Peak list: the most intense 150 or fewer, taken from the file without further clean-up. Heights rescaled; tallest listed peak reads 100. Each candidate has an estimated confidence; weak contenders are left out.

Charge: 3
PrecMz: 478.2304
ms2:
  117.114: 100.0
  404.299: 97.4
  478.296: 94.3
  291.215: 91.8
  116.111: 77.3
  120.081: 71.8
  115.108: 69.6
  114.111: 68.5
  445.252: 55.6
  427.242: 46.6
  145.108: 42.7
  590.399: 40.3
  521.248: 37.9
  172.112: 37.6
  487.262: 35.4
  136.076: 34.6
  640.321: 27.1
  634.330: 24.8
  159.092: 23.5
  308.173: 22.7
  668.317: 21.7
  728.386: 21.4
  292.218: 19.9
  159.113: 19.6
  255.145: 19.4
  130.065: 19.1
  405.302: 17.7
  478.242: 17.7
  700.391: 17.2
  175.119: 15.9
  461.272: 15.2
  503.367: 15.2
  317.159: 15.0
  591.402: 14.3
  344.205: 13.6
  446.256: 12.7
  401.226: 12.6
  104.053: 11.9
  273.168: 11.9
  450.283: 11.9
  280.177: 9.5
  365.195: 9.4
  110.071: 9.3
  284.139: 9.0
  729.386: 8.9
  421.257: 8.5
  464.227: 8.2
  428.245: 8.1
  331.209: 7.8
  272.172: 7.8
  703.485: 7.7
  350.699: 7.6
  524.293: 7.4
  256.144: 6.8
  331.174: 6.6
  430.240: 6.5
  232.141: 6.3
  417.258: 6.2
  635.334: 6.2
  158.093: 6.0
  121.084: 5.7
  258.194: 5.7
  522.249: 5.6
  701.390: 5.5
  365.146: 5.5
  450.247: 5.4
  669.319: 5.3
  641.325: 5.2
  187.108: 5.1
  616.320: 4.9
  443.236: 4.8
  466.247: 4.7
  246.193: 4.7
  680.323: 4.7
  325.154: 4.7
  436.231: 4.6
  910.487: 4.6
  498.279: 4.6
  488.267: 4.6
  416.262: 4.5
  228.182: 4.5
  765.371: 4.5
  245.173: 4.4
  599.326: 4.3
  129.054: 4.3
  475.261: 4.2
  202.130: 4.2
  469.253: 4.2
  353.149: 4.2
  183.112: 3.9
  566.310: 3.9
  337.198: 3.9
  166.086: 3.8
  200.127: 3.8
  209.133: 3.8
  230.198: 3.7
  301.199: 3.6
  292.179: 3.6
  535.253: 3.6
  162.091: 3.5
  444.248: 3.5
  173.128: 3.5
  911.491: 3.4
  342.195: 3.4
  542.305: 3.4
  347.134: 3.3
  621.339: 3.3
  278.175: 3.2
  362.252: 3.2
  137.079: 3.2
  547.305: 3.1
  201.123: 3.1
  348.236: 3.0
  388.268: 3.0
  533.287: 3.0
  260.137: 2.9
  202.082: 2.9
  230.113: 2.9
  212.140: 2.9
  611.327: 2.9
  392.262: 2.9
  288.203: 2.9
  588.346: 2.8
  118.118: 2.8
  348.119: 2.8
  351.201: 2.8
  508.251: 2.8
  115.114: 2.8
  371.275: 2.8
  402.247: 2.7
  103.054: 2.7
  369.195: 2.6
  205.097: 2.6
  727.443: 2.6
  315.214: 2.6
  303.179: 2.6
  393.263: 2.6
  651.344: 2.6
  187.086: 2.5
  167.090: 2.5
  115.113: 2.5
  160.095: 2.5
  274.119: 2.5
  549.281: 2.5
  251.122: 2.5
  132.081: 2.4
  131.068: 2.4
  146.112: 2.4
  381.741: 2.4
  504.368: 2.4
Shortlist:
1. [+144.1021]-GDFGFMFGGTPR (0.99)
Modifications: an iTRAQ 4-plex tag on the N-terminus
Chemical formula: C63[13C]3H93N16[15N]O17S
Intensity explained: 39%
Bond coverage: 10 of 11
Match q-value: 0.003
From protein: DnaJ homolog subfamily B member 11 (Dnajb11, Q99KV1)
Observed mass: 1431.669 Da
Residues whose order the peaks leave open: G9-T10
Peak labels: imm(M) = 104.05 | reporter = 114.11 | reporter = 115.11 | reporter = 115.11 | reporter = 115.11 | reporter = 116.11 | reporter = 117.11 | reporter iso1 = 118.12 | imm(F) = 120.08 | imm(F) iso1 = 121.08 | intact tag = 145.11 | intact tag iso1 = 146.11 | y1-NH3 = 158.09 | y1 = 175.12 | b1 = 202.13 | y2-NH3 = 255.15 | y2 = 272.17 | b2 = 317.16 | y4 = 430.24 | a3 = 436.23 | b3 = 464.23 | y5-H2O = 469.25 | y5 = 487.26 | y5 iso1 = 488.27 | b4 = 521.25 | b4 iso1 = 522.25 | y6-H2O = 616.32 | y6 = 634.33 | y6 iso1 = 635.33 | a5 = 640.32 | a5 iso1 = 641.33 | b5 = 668.32 | b5 iso1 = 669.32 | y7 = 765.37

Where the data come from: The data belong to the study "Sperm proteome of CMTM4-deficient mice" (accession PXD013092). Organism of origin: Mus musculus. Sample conditions: material: sperm; itraq mix: Cmtm4 knockout and wild type. Proteins were proteolysed with trypsin. The spectra were recorded on Q Exactive.